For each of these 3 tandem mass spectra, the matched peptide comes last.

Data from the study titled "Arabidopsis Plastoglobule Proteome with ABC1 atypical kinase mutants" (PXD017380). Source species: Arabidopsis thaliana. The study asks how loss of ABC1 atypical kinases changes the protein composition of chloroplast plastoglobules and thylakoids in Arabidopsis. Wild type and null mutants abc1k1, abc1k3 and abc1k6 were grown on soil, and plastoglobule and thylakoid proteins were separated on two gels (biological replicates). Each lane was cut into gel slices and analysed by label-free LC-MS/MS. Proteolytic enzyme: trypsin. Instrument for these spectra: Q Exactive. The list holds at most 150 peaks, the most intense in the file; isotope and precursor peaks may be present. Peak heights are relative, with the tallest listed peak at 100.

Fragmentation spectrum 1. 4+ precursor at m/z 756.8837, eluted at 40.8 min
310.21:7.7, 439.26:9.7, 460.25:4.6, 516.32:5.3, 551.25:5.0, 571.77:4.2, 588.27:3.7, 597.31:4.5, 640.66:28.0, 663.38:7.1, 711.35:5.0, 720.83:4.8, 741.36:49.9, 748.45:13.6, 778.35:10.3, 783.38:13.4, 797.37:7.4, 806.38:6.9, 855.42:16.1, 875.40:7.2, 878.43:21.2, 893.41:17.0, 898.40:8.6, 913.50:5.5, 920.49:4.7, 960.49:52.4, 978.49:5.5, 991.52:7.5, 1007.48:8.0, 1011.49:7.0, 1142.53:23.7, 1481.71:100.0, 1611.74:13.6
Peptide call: YAAISQDSGLVPIVEPEIMLDGEHGIDR [high]
Ion assignments: internal PIVE 439.26, y4 460.25, y10 2+ 571.77, y5 597.31, y17 3+ 640.66, y13 2+ 741.36, y7 783.38, y14-NH3 2+ 797.37, y15 2+ 855.42, b9-H2O 875.40, b9 893.41, y8 898.40, y17 2+ 960.49, y9 1011.49, y10 1142.53, y13 1481.71

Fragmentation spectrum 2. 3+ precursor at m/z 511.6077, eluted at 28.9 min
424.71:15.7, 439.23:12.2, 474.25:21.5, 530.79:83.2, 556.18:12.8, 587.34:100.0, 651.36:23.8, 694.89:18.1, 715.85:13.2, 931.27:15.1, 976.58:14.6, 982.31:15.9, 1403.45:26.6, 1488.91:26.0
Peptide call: SGSQLLVLSDRSDR [high]
Ion assignments: y7 2+ 424.71, y8 2+ 474.25, y9 2+ 530.79, y10 2+ 587.34, y11 2+ 651.36, y12 2+ 694.89

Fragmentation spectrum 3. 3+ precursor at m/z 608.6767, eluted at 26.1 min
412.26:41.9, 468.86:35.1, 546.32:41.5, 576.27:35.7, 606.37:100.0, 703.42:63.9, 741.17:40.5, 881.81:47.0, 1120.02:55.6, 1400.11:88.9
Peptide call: TFIEKNPPPPPPPPPAK [high]
Ion assignments: y4 412.26, y11 2+ 546.32, y6 606.37, y7 703.42